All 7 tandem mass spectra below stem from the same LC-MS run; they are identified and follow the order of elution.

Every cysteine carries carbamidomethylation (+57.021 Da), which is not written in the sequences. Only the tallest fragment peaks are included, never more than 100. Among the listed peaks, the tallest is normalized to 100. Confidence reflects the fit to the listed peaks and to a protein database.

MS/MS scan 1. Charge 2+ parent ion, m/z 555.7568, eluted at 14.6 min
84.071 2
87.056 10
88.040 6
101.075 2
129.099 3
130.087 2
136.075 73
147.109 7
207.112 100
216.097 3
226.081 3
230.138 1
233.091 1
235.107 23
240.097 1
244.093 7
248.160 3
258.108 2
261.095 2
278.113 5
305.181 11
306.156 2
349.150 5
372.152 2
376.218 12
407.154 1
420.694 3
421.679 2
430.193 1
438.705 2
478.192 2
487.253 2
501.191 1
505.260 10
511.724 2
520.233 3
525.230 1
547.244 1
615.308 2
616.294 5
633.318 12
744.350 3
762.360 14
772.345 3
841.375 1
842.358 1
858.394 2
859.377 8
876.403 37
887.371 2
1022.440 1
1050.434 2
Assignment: AYNEQEAGTK
How sure: 0.99
Other possibilities: none in contention
Peak annotations: 87.056 is imm. N; 130.087 is y1-17; 136.075 is imm. Y; 207.112 is a2; 216.097 is internal NE-28; 226.081 is internal NE-18; 235.107 is b2; 240.097 is internal EQ-18; 244.093 is internal NE; 248.160 is y2; 258.108 is internal EQ; 278.113 is internal YN; 305.181 is y3; 349.150 is b3; 372.152 is internal NEQ; 376.218 is y4; 407.154 is internal YNE; 430.193 is y8-17^2; 438.705 is y8^2; 478.192 is b4; 487.253 is y5-18; 501.191 is internal NEQE; 505.260 is y5; 511.724 is y9-17^2; 520.233 is y9^2; 547.244 is prec-17^2; 615.308 is y6-18; 616.294 is y6-17; 633.318 is y6; 744.350 is y7-18; 762.360 is y7; 858.394 is y8-18; 859.377 is y8-17; 876.403 is y8; 1022.440 is y9-17

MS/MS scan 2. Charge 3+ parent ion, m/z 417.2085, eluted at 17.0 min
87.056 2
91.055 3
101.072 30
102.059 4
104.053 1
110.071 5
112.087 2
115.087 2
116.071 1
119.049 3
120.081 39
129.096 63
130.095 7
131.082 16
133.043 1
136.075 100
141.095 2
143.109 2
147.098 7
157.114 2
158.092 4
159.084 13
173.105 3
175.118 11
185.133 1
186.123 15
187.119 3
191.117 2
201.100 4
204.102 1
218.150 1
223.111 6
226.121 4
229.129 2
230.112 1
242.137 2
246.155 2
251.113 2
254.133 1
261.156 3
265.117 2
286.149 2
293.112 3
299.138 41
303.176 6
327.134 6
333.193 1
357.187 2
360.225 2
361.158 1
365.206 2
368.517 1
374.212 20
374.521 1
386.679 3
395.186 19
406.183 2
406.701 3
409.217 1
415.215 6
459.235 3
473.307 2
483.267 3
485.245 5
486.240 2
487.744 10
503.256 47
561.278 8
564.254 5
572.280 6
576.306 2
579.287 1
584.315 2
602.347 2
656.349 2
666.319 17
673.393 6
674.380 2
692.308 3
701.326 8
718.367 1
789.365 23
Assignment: GAFGKPQGTCAR
How sure: 0.99
Other possibilities: none in contention
Peak annotations: 101.072 is a2; 112.087 is imm. R-17; 120.081 is imm. F; 133.043 is imm. C(cam); 158.092 is y1-17; 175.118 is y1; 229.129 is y2-17; 246.155 is y2; 333.193 is internal FGK; 374.521 is y10^3; 395.186 is y7^2; 406.183 is y3; 459.235 is y8^2; 487.744 is y9^2; 561.278 is y10^2; 564.254 is y5; 692.308 is y6; 789.365 is y7

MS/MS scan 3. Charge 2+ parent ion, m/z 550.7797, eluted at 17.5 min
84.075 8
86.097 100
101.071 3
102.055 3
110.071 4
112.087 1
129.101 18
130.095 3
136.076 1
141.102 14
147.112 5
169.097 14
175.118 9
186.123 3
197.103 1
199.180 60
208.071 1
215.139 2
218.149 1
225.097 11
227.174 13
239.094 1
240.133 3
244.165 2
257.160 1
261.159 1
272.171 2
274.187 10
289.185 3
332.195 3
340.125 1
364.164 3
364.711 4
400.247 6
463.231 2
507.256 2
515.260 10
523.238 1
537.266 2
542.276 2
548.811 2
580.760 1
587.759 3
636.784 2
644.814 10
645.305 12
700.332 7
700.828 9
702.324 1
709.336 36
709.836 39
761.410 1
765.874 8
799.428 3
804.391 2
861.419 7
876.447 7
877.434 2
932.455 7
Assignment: APAGGGQVVGCK
How sure: 0.90
Other possibilities: none in contention
Peak annotations: 101.071 is imm. Q; 129.101 is y1-18; 141.102 is a2; 147.112 is y1; 169.097 is b2; 240.133 is b3; 364.164 is y3; 463.231 is y4; 515.260 is y11^2; 861.419 is y9; 932.455 is y10

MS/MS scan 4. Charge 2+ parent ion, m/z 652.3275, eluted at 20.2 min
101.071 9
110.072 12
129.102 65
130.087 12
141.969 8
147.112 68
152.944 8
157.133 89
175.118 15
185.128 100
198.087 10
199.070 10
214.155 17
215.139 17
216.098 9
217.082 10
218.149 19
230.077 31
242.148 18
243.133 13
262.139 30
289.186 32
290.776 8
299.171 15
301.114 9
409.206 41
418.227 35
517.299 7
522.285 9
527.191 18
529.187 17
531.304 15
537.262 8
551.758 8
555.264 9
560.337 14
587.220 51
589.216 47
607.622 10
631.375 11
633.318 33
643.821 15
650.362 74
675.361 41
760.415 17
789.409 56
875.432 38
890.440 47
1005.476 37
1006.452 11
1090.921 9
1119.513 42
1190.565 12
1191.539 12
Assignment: LANDTNGTVEAAK
How sure: 0.99
Other possibilities: none in contention
Peak annotations: 129.102 is y1-18; 130.087 is y1-17; 147.112 is y1; 157.133 is a2; 185.128 is b2; 198.087 is internal TN-18; 199.070 is internal DT-18; 216.098 is internal TN; 217.082 is internal DT; 218.149 is y2; 230.077 is internal ND; 289.186 is y3; 299.171 is b3; 301.114 is internal AND; 418.227 is y4; 517.299 is y5; 551.758 is y11-17^2; 643.821 is prec-17^2; 675.361 is y7; 789.409 is y8; 890.440 is y9; 1005.476 is y10; 1119.513 is y11; 1190.565 is y12

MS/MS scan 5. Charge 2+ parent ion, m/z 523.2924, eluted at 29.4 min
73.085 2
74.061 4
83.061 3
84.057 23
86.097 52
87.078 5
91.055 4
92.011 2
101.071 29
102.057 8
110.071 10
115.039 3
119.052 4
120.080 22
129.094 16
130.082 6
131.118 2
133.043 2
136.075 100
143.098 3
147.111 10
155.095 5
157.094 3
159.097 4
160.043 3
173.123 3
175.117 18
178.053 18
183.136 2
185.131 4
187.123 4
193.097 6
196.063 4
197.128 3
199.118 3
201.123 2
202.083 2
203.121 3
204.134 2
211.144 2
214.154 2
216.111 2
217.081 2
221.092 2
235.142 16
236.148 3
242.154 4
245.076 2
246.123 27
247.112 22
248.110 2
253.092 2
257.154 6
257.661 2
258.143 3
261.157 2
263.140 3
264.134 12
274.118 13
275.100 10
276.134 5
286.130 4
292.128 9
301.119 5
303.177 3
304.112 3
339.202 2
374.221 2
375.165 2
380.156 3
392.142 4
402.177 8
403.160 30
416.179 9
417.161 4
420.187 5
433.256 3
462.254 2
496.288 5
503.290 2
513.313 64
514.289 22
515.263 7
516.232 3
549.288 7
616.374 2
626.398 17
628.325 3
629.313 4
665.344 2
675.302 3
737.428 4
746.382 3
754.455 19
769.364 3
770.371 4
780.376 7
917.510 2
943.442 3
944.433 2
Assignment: QYQLPLQR
How sure: 0.99
Other possibilities: none in contention
Peak annotations: 86.097 is imm. L/I; 101.071 is a1; 136.075 is imm. Y; 175.117 is y1; 211.144 is internal LP; 264.134 is a2; 274.118 is b2-18; 275.100 is b2-17; 292.128 is b2; 303.177 is y2; 339.202 is internal QLP; 402.177 is b3-18; 403.160 is b3-17; 420.187 is b3; 496.288 is y4-17; 513.313 is y4; 514.289 is prec-18^2; 515.263 is b4-18; 626.398 is y5; 737.428 is y6-17; 754.455 is y6; 917.510 is y7

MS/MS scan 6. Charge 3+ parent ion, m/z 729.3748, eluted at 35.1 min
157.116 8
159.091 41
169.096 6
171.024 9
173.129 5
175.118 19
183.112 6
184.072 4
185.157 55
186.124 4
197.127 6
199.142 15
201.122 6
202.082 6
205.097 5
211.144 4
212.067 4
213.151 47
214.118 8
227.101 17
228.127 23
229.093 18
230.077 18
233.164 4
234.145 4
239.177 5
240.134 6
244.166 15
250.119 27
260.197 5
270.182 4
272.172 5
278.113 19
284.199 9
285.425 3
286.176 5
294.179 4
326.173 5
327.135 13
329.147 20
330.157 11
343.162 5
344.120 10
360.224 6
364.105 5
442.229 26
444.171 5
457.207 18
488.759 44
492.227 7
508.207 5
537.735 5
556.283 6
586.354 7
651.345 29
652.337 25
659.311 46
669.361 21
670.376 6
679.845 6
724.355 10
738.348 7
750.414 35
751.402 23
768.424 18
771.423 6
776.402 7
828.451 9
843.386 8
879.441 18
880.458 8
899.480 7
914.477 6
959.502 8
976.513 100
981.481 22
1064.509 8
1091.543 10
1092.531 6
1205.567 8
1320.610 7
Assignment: LVNDVGAVVNNDPEVNNYLK
How sure: 0.99
Other possibilities: none in contention
Peak annotations: 260.197 is y2; 270.182 is internal AVV; 326.173 is y5^2; 329.147 is internal VND; 343.162 is internal EVN; 344.120 is internal NND; 442.229 is b4; 457.207 is internal EVNN; 488.759 is y8^2; 651.345 is y5; 652.337 is b7-17; 669.361 is b7; 750.414 is y6; 751.402 is b8-17; 768.424 is b8; 976.513 is y8; 1091.543 is y9; 1205.567 is y10

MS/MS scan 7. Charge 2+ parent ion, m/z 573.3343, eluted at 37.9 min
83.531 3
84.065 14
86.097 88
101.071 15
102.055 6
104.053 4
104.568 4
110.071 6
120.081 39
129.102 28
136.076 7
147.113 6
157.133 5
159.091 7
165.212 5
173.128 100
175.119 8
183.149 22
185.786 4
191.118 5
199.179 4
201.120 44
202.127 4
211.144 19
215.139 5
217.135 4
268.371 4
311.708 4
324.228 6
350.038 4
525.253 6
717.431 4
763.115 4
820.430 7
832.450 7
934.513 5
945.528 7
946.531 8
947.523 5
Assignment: TVLDAAALMLK
How sure: 0.90
Other possibilities: none in contention
Peak annotations: 86.097 is imm. L/I; 104.053 is imm. M; 129.102 is y1-18; 147.113 is y1; 173.128 is a2; 201.120 is b2; 717.431 is y7; 832.450 is y8; 945.528 is y9

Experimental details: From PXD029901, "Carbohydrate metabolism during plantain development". This one is from Musa AAB Group. Conditions of this sample: material: fruit pulp; extract: phenol extraction, ammonium acetate precipitation, tryptic digest. enzyme=trypsin. Source instrument: Q Exactive.